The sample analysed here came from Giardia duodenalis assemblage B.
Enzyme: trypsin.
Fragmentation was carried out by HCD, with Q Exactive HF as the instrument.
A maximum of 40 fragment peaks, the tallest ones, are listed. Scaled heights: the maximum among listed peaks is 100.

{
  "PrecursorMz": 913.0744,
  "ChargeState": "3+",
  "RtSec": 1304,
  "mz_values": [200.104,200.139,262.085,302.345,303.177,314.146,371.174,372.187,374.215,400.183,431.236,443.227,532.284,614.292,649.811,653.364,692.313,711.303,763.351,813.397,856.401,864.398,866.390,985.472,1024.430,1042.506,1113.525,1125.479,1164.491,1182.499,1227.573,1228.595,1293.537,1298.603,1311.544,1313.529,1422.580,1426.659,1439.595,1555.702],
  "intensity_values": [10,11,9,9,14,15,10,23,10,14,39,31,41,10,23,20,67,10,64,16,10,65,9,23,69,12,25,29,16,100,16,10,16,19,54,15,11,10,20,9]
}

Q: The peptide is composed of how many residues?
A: It has 27 residues.

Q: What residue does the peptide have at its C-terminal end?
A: R, that is, arginine.

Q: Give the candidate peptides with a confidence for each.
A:
* AKGDAPLC[+57.0215]TAGANAQEGTC[+57.0215]TAC[+57.0215]TGAQR	0.99

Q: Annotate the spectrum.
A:
mz,ion
303.177,y2
374.215,y3
431.236,y4
532.284,y5
692.313,y6
763.351,y7
864.398,y8
1024.430,y9
1125.479,y10
1182.499,y11
1311.544,y12
1439.595,y13
200.139,b2
372.187,b4
443.227,b5
653.364,b7
813.397,b8
985.472,b10
1042.506,b11
1113.525,b12
1227.573,b13
614.292,b13++
1298.603,b14
649.811,b14++
1426.659,b15
1555.702,b16
1164.491,y11-H2O
1293.537,y12-H2O
1422.580,y13-NH3
711.303,y13-H2O++
200.104,int(AQ)
262.085,int(C[+57.0215]T)
314.146,int(NAQ)
371.174,int(PLC[+57.0215])

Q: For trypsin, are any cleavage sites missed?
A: 1 skipped, after K2.